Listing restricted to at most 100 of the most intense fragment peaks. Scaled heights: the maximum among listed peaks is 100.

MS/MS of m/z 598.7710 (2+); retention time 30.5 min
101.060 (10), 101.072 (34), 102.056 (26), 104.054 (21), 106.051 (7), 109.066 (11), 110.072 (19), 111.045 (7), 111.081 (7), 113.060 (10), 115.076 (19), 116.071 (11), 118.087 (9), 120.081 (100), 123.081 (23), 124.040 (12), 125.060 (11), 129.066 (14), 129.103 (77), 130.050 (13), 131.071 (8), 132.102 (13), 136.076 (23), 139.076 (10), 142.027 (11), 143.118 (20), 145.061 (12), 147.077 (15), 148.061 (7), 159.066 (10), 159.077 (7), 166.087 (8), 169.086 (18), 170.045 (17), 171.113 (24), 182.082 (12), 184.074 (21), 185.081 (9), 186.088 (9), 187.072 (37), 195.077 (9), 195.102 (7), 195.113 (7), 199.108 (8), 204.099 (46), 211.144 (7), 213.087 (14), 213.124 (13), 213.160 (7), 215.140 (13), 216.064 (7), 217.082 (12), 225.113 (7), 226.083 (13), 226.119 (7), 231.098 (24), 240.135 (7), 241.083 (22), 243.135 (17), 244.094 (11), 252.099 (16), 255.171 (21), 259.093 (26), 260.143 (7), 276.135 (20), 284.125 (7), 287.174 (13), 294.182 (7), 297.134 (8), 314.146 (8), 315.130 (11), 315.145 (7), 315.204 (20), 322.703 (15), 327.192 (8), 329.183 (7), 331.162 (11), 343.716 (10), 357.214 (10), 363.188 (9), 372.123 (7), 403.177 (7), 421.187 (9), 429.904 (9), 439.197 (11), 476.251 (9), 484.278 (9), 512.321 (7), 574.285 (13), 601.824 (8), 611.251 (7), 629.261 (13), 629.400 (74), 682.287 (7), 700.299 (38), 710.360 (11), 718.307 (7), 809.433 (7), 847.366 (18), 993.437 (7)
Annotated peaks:
204.099 y2
259.093 b2
718.307 b6
993.437 b8
186.088 y2-H2O
187.072 y2-NH3
314.146 y3-H2O
315.130 y3-NH3
241.083 b2-H2O
372.123 b3-H2O
629.261 b5-H2O
700.299 b6-H2O
847.366 b7-H2O
102.056 a1
231.098 a2
329.183 int(KEA)
476.251 int(KEAF)
101.072 immonium Q
104.054 immonium M
120.081 immonium F
Top candidate: EEMKEAFQNA (prob. 0.90)
Calculated monoisotopic mass: 1195.5179 Da
Precursor mass error: +7.9 ppm
Bond coverage: 3 of 9
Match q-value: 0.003
Protein: Sodium/potassium-transporting ATPase subunit alpha-3 (Atp1a3, Q6PIC6)
Residues the ladder does not order: M3-A6, F7-Q8, N9-A10

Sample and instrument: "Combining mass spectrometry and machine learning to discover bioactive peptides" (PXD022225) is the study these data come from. The analysed material came from Mus musculus. Recorded for this sample: material: brain; strain: C57BL/KS; genotype: Lepr db/+; health: lean control; time: age 15 weeks. The analysis was done without digesting the sample with a protease. Fragmentation: HCD.